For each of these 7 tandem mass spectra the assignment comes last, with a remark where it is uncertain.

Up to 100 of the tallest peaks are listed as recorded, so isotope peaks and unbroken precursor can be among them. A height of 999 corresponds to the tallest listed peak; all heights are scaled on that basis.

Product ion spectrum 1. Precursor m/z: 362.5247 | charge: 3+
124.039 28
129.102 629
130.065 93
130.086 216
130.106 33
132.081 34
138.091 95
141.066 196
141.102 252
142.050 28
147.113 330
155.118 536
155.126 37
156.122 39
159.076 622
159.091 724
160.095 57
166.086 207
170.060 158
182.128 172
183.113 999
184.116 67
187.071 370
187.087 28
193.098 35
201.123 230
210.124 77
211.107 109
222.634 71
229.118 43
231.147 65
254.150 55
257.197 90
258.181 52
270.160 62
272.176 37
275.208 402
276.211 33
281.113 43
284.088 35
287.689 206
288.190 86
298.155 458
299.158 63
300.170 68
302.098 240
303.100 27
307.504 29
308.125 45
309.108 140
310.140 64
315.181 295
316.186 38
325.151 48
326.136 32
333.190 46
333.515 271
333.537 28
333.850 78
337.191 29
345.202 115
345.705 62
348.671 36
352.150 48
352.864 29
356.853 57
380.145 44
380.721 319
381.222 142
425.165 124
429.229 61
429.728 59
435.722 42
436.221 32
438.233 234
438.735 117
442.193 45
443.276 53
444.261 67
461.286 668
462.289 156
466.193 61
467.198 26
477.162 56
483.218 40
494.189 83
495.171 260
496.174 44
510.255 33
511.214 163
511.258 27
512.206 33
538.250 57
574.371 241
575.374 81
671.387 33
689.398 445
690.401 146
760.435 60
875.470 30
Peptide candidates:
#1 N(-nh3)LDADIWKK	0.75
Fragment ions: 147.11 y1 | 275.21 y2 | 461.29 y3 | 231.15 y3++ | 574.37 y4 | 287.69 y4++ | 689.40 y5 | 345.20 y5++ | 760.44 y6 | 380.72 y6++ | 254.15 y6+++ | 438.23 y7++ | 211.11 b2 | 326.14 b3 | 129.10 y1-H2O | 130.09 y1-NH3 | 257.20 y2-H2O | 258.18 y2-NH3 | 443.28 y3-H2O | 444.26 y3-NH3 | 222.63 y3-NH3++ | 671.39 y5-H2O | 429.23 y7-H2O++ | 193.10 b2-H2O | 308.13 b3-H2O | 309.11 b3-NH3 | 380.15 b4-NH3 | 494.19 b5-H2O | 495.17 b5-NH3 | 183.11 a2 | 356.85 precursor-NH3+++ | 159.08 internal-DA-CO | 187.07 internal-DA | 201.12 internal-LD-CO | 229.12 internal-LD | 272.18 internal-IW-CO | 300.17 internal-IW | 302.10 internal-DAD | 315.18 internal-WK | 159.09 imm(W) | 130.11 y1-H2O isotope | 160.10 imm(W) isotope | 184.12 a2 isotope | 276.21 y2 isotope | 288.19 y4++ isotope | 303.10 internal-DAD isotope | 316.19 internal-WK isotope | 345.71 y5++ isotope | 381.22 y6++ isotope | 429.73 y7-H2O++ isotope | 438.74 y7++ isotope | 462.29 y3 isotope | 496.17 b5-NH3 isotope | 575.37 y4 isotope | 690.40 y5 isotope

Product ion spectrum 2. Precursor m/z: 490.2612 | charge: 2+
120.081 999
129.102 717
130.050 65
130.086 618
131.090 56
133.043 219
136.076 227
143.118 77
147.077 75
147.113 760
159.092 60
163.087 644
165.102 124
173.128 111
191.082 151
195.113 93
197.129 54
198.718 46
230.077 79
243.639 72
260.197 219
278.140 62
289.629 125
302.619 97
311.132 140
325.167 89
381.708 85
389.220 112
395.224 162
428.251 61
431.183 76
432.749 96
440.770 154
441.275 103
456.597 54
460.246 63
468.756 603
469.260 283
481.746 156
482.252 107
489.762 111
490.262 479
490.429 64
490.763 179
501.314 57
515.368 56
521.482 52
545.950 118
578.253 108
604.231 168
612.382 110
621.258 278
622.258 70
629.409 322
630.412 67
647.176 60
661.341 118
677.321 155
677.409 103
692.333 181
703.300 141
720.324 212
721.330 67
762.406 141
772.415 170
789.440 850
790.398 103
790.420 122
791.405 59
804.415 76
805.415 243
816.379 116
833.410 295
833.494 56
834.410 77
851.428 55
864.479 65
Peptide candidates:
#1 (carb)-FC(cam)NRVLK	0.90
Fragment ions: 147.11 y1 | 260.20 y2 | 515.37 y4 | 629.41 y5 | 789.44 y6 | 395.22 y6++ | 191.08 b1 | 621.26 b4 | 311.13 b4++ | 720.32 b5 | 833.41 b6 | 129.10 y1-H2O | 130.09 y1-NH3 | 612.38 y5-NH3 | 772.42 y6-NH3 | 604.23 b4-NH3 | 302.62 b4-NH3++ | 703.30 b5-NH3 | 816.38 b6-NH3 | 163.09 a1 | 692.33 a5 | 805.42 a6 | 481.75 precursor-NH3++ | 490.26 precursor++ | 431.18 internal-C(cam)NR | 120.08 imm(F) | 133.04 imm(C(cam)) | 131.09 y1-NH3 isotope | 490.76 precursor++ isotope | 622.26 b4 isotope | 630.41 y5 isotope | 721.33 b5 isotope | 834.41 b6 isotope

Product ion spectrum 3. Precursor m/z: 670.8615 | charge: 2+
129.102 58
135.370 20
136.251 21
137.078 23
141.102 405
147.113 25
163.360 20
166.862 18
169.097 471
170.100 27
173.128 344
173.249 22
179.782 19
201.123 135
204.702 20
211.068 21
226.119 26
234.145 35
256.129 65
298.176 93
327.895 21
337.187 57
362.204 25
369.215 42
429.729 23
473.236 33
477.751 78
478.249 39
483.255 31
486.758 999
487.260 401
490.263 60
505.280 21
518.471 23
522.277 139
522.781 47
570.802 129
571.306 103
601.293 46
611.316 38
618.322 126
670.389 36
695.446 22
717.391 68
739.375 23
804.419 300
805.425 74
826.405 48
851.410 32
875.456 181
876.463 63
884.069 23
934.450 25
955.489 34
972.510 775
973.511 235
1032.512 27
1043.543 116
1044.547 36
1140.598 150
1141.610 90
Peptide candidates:
#1 SLPAPASVQQQSK	0.99
Fragment ions: 147.11 y1 | 234.15 y2 | 362.20 y3 | 490.26 y4 | 618.32 y5 | 717.39 y6 | 804.42 y7 | 875.46 y8 | 972.51 y9 | 486.76 y9++ | 1043.54 y10 | 522.28 y10++ | 1140.60 y11 | 570.80 y11++ | 201.12 b2 | 298.18 b3 | 369.22 b4 | 129.10 y1-H2O | 473.24 y4-NH3 | 601.29 y5-NH3 | 955.49 y9-NH3 | 477.75 y9-H2O++ | 173.13 a2 | 141.10 internal-PA-CO | 169.10 internal-PA | 256.13 internal-PAS | 337.19 internal-PAPA | 483.26 internal-PASVQ | 611.32 internal-PASVQQ | 170.10 internal-PA isotope | 478.25 y9-H2O++ isotope | 487.26 y9++ isotope | 522.78 y10++ isotope | 571.31 y11++ isotope | 805.43 y7 isotope | 876.46 y8 isotope | 973.51 y9 isotope | 1044.55 y10 isotope | 1141.61 y11 isotope

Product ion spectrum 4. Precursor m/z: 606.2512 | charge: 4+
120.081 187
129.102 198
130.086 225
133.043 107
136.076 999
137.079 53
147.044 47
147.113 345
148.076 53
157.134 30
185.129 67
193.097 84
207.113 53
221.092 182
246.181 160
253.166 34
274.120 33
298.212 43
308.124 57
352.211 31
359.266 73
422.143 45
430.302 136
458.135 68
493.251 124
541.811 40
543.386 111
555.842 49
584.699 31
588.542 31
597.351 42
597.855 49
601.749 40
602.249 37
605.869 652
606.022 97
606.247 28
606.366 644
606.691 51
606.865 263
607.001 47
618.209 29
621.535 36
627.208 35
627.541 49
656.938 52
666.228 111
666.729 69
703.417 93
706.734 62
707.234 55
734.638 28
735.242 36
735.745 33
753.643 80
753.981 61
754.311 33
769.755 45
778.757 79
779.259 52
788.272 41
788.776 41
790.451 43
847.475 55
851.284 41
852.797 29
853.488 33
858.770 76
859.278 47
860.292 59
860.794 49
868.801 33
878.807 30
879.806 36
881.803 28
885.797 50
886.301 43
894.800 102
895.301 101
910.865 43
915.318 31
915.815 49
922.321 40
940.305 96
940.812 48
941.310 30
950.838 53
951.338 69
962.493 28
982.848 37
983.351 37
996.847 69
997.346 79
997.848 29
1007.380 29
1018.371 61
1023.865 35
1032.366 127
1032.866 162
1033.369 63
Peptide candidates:
#1 YGSFFC(cam)DC(cam)GAKEDGSC(cam)LALVK + a calcium ion in place of two protons (+37.947 Da) (site open)	0.90
Fragment ions: 147.11 y1 | 246.18 y2 | 359.27 y3 | 430.30 y4 | 543.39 y5 | 703.42 y6 | 352.21 y6++ | 790.45 y7 | 847.48 y8 | 962.49 y9 | 910.87 y16++ | 734.64 y19+++ | 753.64 y20+++ | 221.09 b2 | 308.12 b3 | 666.23 b11++ | 860.29 b15++ | 940.31 b16++ | 996.85 b17++ | 1032.37 b18++ | 129.10 y1-H2O | 130.09 y1-NH3 | 851.28 b15-H2O++ | 193.10 a2 | 601.75 precursor-H2O++++ | 606.25 precursor++++ | 157.13 internal-LA-CO | 185.13 internal-LA | 274.12 internal-C(cam)L | 298.21 internal-LAL | 120.08 imm(F) | 133.04 imm(C(cam)) | 136.08 imm(Y) | 137.08 imm(Y) isotope | 666.73 b11++ isotope | 753.98 y20+++ isotope | 754.31 y20+++ 2nd isotope | 860.79 b15++ isotope | 940.81 b16++ isotope | 941.31 b16++ 2nd isotope | 997.35 b17++ isotope | 997.85 b17++ 2nd isotope | 1032.87 b18++ isotope | 1033.37 b18++ 2nd isotope

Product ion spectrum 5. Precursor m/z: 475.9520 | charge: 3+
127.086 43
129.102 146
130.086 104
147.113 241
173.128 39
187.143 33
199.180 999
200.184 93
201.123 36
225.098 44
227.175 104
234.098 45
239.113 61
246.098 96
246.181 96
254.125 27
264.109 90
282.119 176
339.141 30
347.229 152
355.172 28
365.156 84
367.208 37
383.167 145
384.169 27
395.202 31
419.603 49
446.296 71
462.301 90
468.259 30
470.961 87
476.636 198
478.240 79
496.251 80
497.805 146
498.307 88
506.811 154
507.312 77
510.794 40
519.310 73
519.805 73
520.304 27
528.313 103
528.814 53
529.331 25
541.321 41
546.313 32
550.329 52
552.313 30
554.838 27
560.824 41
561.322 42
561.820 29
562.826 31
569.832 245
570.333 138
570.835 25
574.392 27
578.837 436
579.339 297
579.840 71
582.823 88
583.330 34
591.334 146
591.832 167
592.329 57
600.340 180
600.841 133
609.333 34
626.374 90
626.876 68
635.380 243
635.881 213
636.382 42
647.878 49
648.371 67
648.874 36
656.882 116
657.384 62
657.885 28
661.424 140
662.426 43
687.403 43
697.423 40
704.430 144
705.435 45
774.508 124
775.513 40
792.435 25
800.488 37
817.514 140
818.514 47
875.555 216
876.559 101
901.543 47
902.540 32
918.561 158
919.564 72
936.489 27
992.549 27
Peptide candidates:
#1 LIGSHTISK(carb)VTVK	0.60
#2 (carb)-LIGSHTISKVTVK	0.25
Fragment ions for the leading candidate: 147.11 y1 | 246.18 y2 | 347.23 y3 | 446.30 y4 | 704.43 y6 | 817.51 y7 | 918.56 y8 | 528.31 y9++ | 600.34 y11++ | 656.88 y12++ | 227.18 b2 | 609.33 b6 | 129.10 y1-H2O | 130.09 y1-NH3 | 687.40 y6-NH3 | 800.49 y7-NH3 | 519.31 y9-H2O++ | 519.81 y9-NH3++ | 562.83 y10-H2O++ | 591.83 y11-NH3++ | 647.88 y12-H2O++ | 648.37 y12-NH3++ | 199.18 a2 | 173.13 internal-IS-CO | 201.12 internal-IS | 225.10 internal-SH | 239.11 internal-HT | 264.11 internal-GSH-H2O | 282.12 internal-GSH | 383.17 internal-GSHT | 395.20 internal-IGSH | 200.18 a2 isotope | 384.17 internal-GSHT isotope | 520.30 y9-NH3++ isotope | 528.81 y9++ isotope | 592.33 y11-NH3++ isotope | 600.84 y11++ isotope | 648.87 y12-NH3++ isotope | 657.38 y12++ isotope | 657.89 y12++ 2nd isotope | 705.44 y6 isotope | 818.51 y7 isotope | 919.56 y8 isotope

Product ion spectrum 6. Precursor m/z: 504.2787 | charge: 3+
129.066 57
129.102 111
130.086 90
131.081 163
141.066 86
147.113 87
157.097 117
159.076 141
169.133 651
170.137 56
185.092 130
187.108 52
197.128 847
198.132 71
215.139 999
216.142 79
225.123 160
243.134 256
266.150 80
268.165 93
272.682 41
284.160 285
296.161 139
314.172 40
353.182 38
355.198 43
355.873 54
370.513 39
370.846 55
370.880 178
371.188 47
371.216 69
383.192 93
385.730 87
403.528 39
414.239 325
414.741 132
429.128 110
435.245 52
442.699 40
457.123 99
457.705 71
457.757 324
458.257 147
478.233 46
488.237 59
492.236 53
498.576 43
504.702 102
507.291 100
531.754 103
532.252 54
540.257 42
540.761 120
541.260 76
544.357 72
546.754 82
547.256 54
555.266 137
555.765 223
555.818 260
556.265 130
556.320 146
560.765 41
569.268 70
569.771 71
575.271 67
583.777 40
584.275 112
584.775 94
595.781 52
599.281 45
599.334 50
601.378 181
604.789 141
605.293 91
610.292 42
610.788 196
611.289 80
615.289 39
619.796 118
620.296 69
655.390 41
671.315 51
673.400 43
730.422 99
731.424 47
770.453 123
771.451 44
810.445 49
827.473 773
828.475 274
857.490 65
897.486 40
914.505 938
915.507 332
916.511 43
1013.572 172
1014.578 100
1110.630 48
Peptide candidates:
#1 ELASPVSPE(cam)LRQK	0.55
Fragment ions: 147.11 y1 | 544.36 y4 | 272.68 y4++ | 730.42 y5 | 827.47 y6 | 414.24 y6++ | 914.51 y7 | 457.76 y7++ | 1013.57 y8 | 507.29 y8++ | 1110.63 y9 | 555.82 y9++ | 599.33 y10++ | 243.13 b2 | 314.17 b3 | 129.10 y1-H2O | 130.09 y1-NH3 | 810.45 y6-NH3 | 897.49 y7-NH3 | 225.12 b2-H2O | 296.16 b3-H2O | 383.19 b4-H2O | 215.14 a2 | 131.08 internal-AS-CO | 141.07 internal-AS-H2O | 157.10 internal-SP-CO | 159.08 internal-AS | 169.13 internal-PV-CO | 185.09 internal-SP | 187.11 internal-VS | 197.13 internal-PV | 266.15 internal-SPV-H2O | 284.16 internal-SPV | 355.20 internal-ASPV | 170.14 internal-PV-CO isotope | 198.13 internal-PV isotope | 216.14 a2 isotope | 414.74 y6++ isotope | 458.26 y7++ isotope | 556.32 y9++ isotope | 731.42 y5 isotope | 828.48 y6 isotope | 915.51 y7 isotope | 916.51 y7 2nd isotope | 1014.58 y8 isotope

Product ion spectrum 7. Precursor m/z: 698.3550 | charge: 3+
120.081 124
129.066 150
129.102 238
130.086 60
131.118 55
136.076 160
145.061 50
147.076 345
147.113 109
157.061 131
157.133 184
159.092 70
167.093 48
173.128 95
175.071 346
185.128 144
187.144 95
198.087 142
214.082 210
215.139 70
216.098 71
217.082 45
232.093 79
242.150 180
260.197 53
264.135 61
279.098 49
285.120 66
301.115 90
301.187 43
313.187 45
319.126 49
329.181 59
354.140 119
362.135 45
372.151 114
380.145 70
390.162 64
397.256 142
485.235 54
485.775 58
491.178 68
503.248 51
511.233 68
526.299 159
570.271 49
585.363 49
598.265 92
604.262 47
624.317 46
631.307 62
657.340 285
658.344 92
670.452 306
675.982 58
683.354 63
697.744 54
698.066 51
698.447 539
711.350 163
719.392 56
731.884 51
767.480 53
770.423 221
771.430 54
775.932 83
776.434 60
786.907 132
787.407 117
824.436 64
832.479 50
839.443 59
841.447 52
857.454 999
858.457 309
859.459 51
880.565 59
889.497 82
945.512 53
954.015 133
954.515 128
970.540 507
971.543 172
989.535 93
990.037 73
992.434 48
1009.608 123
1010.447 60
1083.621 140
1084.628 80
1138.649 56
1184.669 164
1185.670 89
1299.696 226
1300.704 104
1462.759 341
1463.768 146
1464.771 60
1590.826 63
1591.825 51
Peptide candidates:
#1 SSGSALQYDTLISLMEHLK	0.99
Fragment ions: 147.11 y1 | 260.20 y2 | 397.26 y3 | 526.30 y4 | 657.34 y5 | 770.42 y6 | 857.45 y7 | 970.54 y8 | 485.78 y8++ | 1083.62 y9 | 1184.67 y10 | 1299.70 y11 | 1462.76 y12 | 731.88 y12++ | 1590.83 y13 | 175.07 b2 | 232.09 b3 | 319.13 b4 | 390.16 b5 | 503.25 b6 | 631.31 b7 | 1010.45 b10 | 129.10 y1-H2O | 130.09 y1-NH3 | 839.44 y7-H2O | 786.91 y13-H2O++ | 157.06 b2-H2O | 214.08 b3-H2O | 301.12 b4-H2O | 372.15 b5-H2O | 485.24 b6-H2O | 992.43 b10-H2O | 147.08 a2 | 145.06 internal-SG | 157.13 internal-AL-CO | 185.13 internal-AL | 187.14 internal-TL-CO | 198.09 internal-GSA-H2O | 215.14 internal-TL | 216.10 internal-GSA | 217.08 internal-DT | 242.15 internal-LQ | 279.10 internal-YD | 313.19 internal-ALQ | 329.18 internal-GSAL | 362.14 internal-YDT-H2O | 380.15 internal-YDT | 511.23 internal-LMEH | 136.08 imm(Y) | 658.34 y5 isotope | 771.43 y6 isotope | 787.41 y13-H2O++ isotope | 858.46 y7 isotope | 859.46 y7 2nd isotope | 971.54 y8 isotope | 1084.63 y9 isotope | 1185.67 y10 isotope | 1300.70 y11 isotope | 1463.77 y12 isotope | 1464.77 y12 2nd isotope | 1591.83 y13 isotope

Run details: The digest was prepared with trypsin. Spectra were recorded on Orbitrap Exploris 480 using HCD fragmentation.